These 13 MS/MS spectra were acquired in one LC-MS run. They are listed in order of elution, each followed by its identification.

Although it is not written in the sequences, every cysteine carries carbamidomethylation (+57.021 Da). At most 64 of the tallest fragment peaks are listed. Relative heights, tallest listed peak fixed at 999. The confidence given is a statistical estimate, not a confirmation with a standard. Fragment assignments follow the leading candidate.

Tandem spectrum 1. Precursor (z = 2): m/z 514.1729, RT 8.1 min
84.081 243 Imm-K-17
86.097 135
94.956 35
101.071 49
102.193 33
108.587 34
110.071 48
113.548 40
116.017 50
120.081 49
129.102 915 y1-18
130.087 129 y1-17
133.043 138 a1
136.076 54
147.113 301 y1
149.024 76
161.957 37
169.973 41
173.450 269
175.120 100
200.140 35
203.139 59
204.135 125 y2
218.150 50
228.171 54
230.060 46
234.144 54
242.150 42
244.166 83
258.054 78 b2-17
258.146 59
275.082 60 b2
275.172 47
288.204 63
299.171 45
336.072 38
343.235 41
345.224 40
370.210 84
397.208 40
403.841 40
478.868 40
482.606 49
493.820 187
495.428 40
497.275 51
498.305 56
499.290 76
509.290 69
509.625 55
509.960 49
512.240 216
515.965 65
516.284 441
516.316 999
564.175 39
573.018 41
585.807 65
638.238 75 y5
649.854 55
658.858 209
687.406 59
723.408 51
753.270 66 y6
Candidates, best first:
  CNDCNCGK, probability 90%

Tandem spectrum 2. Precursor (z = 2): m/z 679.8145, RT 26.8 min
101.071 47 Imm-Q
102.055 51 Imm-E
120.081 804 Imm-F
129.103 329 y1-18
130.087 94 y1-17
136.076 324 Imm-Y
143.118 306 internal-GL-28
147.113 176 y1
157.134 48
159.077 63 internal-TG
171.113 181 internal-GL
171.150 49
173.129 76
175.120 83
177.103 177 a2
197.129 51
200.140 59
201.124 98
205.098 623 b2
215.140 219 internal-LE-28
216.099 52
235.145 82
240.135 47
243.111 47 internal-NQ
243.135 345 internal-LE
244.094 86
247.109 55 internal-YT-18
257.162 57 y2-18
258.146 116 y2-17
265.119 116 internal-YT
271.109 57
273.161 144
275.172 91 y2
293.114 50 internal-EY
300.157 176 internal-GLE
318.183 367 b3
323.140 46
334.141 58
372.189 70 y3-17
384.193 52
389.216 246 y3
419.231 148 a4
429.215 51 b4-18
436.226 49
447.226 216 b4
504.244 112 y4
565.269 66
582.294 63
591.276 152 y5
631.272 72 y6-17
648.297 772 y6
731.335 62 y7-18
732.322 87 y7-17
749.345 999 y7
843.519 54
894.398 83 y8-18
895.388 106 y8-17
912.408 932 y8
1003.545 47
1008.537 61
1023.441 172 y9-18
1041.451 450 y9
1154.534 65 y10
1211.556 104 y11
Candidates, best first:
  FGLEYTGSDNQK, probability 99%

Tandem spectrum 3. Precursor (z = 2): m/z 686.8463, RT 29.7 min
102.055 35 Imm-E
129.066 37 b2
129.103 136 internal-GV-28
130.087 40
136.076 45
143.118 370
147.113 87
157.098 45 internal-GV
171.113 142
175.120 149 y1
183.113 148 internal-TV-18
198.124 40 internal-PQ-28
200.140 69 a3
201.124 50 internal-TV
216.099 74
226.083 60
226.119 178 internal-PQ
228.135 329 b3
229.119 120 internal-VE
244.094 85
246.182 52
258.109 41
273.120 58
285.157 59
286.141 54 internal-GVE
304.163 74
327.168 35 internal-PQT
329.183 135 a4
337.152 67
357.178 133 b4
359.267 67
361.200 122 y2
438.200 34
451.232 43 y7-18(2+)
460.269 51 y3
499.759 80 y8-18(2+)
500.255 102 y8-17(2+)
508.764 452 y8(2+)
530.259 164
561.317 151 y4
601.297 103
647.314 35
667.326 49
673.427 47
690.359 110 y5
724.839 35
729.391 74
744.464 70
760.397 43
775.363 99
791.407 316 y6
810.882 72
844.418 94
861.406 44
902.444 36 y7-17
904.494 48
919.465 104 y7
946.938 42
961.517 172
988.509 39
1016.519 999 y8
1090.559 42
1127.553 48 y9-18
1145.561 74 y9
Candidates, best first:
  AGVEPQTETVWR, probability 99%

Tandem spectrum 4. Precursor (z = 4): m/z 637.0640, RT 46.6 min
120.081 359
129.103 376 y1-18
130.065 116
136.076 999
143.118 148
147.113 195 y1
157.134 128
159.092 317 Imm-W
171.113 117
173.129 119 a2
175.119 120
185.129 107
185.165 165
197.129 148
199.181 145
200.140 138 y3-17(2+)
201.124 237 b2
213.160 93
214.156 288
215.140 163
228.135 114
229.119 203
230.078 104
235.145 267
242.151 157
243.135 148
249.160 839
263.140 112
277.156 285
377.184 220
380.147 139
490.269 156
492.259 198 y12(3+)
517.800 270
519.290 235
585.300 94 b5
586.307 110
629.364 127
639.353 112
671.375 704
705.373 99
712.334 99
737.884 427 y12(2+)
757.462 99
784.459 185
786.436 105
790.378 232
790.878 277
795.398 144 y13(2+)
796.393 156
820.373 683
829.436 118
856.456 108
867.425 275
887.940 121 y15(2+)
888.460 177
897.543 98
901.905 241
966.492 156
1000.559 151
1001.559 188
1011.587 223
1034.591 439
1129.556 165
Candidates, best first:
  LSQQQWGQDPEMTKVEEDLRK, probability 90%

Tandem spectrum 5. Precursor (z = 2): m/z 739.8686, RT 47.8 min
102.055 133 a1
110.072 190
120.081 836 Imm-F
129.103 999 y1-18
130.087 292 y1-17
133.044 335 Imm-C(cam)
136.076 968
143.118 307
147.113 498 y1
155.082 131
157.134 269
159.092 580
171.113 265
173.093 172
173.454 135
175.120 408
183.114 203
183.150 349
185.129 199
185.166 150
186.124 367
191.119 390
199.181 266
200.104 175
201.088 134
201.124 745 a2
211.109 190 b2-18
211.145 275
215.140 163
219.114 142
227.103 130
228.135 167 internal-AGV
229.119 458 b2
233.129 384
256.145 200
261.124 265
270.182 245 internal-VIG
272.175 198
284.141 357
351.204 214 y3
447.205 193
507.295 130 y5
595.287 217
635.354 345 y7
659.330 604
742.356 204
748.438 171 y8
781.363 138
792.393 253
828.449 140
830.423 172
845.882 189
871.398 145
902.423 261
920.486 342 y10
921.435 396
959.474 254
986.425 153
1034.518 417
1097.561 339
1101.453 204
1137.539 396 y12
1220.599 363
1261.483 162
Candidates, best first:
  EVIGCGDIGAGVGFK, probability 99%
Apparently also in the isolation window: YPWIEWDESKK (2+, m/z 740.86): b2 261.124, b3 447.205, y6 792.393, y7 921.435, y8 1034.518, y9 1220.599

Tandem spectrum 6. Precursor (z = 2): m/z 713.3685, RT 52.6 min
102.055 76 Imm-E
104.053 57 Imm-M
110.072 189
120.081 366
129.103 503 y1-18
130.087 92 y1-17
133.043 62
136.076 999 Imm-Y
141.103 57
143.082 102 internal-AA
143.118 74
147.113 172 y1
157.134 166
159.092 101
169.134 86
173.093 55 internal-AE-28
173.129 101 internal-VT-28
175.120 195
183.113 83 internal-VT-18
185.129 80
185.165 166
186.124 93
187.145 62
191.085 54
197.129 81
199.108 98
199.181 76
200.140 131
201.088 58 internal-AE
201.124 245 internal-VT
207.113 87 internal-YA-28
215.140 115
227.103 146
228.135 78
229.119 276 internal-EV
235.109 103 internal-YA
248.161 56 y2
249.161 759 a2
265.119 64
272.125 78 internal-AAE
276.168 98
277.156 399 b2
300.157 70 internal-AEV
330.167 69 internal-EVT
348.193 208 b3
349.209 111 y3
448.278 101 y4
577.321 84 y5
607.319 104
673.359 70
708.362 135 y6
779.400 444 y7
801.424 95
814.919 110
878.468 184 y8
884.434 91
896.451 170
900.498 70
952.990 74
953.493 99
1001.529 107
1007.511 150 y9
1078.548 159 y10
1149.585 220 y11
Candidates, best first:
  LYAAEVAMEVTTK, probability 99%

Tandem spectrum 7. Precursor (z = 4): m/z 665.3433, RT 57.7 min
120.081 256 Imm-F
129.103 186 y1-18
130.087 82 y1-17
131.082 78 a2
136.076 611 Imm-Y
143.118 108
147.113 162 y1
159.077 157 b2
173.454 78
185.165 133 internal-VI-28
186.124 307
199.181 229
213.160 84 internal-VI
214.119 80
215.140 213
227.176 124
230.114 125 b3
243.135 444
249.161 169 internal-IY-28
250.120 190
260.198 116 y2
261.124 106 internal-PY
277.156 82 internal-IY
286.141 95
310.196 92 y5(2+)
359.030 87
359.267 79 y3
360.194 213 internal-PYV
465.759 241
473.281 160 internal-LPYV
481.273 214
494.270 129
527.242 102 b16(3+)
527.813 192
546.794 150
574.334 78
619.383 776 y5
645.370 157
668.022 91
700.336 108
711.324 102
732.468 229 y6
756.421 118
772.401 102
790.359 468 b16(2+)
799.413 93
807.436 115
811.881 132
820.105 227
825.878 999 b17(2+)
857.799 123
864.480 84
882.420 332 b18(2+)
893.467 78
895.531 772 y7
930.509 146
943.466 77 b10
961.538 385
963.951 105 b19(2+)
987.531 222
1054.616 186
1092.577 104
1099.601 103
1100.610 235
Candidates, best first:
  TGAAFSTGHIPHGCANAIYLPYVIK, probability 90%

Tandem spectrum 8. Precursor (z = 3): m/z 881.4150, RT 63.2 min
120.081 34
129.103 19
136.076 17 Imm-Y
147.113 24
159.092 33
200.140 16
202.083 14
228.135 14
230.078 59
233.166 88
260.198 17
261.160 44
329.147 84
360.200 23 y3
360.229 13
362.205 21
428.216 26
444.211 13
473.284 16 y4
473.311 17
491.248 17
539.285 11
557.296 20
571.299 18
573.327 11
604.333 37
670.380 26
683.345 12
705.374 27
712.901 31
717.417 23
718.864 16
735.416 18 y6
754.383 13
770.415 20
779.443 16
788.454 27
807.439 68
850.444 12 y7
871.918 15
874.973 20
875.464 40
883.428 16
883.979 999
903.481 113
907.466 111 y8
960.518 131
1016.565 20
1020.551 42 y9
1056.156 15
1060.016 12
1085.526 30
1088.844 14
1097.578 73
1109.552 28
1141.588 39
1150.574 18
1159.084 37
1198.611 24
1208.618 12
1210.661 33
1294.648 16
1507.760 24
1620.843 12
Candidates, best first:
  TGEYHTLTGNMSGCLIGDYVIGQR, probability 90%

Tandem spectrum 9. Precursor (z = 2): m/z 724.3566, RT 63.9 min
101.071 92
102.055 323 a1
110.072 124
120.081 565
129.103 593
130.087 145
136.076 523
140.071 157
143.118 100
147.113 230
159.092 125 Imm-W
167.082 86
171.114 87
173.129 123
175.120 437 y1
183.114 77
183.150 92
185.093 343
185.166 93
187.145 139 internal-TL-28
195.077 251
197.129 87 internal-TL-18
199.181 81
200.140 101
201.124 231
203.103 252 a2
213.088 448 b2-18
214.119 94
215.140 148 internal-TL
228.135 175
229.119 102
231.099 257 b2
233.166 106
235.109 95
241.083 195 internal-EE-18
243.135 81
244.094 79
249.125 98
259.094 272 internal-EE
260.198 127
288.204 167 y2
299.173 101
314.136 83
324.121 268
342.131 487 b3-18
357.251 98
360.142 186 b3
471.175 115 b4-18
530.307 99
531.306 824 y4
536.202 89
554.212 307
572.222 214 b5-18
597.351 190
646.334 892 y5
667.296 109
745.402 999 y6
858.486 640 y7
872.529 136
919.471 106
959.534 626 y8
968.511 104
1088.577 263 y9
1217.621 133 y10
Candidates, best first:
  ETEETLVDGWLR, probability 99%

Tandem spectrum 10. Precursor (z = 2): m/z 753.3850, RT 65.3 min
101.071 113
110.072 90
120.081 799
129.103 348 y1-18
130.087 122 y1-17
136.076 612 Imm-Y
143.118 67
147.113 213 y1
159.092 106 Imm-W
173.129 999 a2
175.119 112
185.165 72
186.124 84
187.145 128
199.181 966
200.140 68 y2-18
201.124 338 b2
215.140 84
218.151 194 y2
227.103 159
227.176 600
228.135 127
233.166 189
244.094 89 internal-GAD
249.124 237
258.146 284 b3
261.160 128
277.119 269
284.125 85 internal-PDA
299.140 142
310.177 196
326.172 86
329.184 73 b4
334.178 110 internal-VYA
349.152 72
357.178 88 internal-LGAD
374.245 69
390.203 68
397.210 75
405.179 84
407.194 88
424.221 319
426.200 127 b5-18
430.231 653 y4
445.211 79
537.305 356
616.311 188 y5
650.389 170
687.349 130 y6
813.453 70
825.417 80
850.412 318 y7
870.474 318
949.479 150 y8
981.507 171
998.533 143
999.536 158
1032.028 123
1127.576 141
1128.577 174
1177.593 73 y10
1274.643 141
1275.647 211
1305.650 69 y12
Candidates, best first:
  SLGADLVYAWPDAK, probability 99%

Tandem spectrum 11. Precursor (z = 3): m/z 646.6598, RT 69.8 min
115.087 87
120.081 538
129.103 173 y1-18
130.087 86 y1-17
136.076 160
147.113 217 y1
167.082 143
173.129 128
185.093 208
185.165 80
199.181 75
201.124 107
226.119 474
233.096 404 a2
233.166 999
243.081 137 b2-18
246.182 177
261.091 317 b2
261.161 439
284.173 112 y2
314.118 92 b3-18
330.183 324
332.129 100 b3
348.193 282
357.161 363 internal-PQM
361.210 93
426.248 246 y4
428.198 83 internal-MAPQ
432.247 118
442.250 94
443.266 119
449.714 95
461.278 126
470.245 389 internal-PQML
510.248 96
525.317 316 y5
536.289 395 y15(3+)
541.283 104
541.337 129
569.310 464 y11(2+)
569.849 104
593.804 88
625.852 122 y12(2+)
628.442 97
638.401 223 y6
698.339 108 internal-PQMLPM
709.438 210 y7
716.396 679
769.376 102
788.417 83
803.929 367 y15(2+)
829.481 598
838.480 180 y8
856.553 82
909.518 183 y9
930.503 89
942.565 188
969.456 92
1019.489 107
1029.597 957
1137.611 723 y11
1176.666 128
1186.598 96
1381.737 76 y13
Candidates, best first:
  EMAPQMLPMAEALVAAHK, probability 99%

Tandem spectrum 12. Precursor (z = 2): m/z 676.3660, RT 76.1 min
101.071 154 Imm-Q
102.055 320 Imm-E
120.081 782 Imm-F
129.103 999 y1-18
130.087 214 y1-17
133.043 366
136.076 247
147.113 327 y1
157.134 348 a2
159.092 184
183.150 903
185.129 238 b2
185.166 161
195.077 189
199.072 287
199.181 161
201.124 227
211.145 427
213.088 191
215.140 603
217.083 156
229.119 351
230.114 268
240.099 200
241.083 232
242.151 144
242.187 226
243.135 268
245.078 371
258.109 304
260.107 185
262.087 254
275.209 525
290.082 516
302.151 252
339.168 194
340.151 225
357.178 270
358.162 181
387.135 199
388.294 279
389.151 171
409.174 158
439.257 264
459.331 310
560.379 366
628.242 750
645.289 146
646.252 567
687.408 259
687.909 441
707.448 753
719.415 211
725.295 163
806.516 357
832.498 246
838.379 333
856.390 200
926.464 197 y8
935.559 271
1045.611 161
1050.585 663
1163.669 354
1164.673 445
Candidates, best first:
  ALIQFFLDEAGK, probability 90%

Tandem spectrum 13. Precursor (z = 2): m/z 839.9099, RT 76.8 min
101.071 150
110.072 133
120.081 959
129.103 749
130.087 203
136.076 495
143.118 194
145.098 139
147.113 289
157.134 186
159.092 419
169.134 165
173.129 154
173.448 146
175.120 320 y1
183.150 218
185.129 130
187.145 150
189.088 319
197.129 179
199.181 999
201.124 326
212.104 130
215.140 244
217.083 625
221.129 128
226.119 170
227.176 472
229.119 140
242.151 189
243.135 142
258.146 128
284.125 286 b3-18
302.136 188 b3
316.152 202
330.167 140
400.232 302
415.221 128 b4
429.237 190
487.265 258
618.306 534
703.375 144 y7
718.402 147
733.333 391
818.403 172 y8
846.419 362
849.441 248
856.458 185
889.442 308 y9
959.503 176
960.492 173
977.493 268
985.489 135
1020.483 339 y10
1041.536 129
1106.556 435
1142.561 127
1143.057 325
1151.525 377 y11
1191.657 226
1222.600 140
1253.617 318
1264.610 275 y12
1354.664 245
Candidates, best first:
  ETAILMMADAVEAASR, probability 90%

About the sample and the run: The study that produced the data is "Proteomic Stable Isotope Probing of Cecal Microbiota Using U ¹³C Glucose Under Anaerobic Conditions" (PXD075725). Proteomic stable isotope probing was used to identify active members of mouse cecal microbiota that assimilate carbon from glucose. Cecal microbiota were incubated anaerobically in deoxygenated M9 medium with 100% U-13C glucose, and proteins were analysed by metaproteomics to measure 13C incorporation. The proteins were cleaved with trypsin. The instrument was Orbitrap Fusion Lumos, and the fragmentation method was HCD.